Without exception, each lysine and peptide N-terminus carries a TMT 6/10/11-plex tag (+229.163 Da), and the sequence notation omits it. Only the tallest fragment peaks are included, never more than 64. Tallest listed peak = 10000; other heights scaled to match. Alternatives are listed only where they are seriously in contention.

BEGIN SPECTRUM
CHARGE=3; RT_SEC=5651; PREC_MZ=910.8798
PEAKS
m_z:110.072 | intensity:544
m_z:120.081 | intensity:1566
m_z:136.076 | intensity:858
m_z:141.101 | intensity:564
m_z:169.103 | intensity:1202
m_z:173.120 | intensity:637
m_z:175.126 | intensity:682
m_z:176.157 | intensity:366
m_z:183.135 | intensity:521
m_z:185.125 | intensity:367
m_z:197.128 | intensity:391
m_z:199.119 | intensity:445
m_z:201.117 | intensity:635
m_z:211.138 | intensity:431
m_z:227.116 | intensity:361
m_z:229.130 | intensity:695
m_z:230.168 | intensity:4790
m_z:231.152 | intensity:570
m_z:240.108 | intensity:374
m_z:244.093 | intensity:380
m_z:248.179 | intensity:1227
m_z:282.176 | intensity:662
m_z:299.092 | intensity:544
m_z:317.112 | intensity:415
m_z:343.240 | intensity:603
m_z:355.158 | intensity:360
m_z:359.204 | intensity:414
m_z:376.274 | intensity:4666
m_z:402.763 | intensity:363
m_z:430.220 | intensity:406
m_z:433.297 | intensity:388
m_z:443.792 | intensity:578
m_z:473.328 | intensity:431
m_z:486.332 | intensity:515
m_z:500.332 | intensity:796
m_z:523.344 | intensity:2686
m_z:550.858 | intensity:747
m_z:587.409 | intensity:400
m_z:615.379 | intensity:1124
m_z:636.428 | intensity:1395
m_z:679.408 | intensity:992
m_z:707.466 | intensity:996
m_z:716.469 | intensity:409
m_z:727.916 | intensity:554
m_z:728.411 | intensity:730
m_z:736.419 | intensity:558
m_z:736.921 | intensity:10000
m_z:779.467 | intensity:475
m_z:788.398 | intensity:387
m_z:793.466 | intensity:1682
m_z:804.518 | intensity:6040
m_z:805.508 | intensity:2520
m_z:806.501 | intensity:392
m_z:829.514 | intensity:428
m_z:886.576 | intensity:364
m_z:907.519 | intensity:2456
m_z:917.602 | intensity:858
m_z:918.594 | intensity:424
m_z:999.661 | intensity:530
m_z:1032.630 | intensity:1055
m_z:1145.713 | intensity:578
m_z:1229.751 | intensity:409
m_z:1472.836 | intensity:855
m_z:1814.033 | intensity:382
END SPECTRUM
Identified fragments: {"376.274": "y1", "523.344": "y2", "636.428": "y3", "707.466": "y4", "804.518": "y5", "402.763": "y5++", "917.602": "y6", "1032.630": "y7", "1145.713": "y8", "716.469": "b2", "886.576": "b4", "443.792": "b4++", "999.661": "b5", "500.332": "b5++", "550.858": "b6++", "1229.751": "b7", "615.379": "b7++", "679.408": "b8++", "1472.836": "b9", "736.921": "b9++", "793.466": "b10++", "1814.033": "b12", "907.519": "b12++", "727.916": "b9-H2O++", "728.411": "b9-NH3++", "244.093": "int. QD", "120.081": "imm F", "230.168": "intact tag"}
Sequence: KELGLTEQDIIDLPALFK [99%]
Chemical formula: C118[13C]12H215N24[15N]3O35; Calculated mass: 2729.6188 Da; Protein's organism: Equus caballus; Observed mass: 2729.618 Da; Order not fixed by the main ion series: K1-E2, L3-G4

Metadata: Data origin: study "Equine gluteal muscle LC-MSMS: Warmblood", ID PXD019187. organism=Equus caballus. Sample details: strain: Warmblood; material: gluteus medius muscle; mixed groups: myofibrillar myopathy and control horses in one TMT10 set; extract: RIPA buffer protein extract, tryptic peptides. Digested with trypsin. MS used: Q Exactive HF.